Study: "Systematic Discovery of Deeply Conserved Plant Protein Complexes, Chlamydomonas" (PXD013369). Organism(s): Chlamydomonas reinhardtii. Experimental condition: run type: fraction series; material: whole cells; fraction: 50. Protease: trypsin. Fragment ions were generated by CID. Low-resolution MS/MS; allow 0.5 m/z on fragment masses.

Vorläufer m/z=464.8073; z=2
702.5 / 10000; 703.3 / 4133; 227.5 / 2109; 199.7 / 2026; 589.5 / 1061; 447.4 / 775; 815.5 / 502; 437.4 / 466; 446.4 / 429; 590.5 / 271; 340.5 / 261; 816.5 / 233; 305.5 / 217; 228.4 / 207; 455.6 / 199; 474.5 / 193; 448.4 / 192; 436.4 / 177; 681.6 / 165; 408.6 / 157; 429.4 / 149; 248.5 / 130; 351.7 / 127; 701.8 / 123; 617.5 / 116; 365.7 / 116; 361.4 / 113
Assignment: LLLDLLTK [99%]
Chemical formula: C44H81N9O12
Explained intensity: 62%
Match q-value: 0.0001
Organism: Chlamydomonas reinhardtii
Neutral mass: 927.600 Da
Residues the ladder does not order: D4-L5, T7-K8
Assigned peaks: 227.5 b2+; 340.5 b3+; 361.4 y3+; 437.4 b4-H2O+; 589.5 y5+; 590.5 y5+ 13C; 681.6 b6+; 702.5 y6+; 815.5 y7+; 816.5 y7+ 13C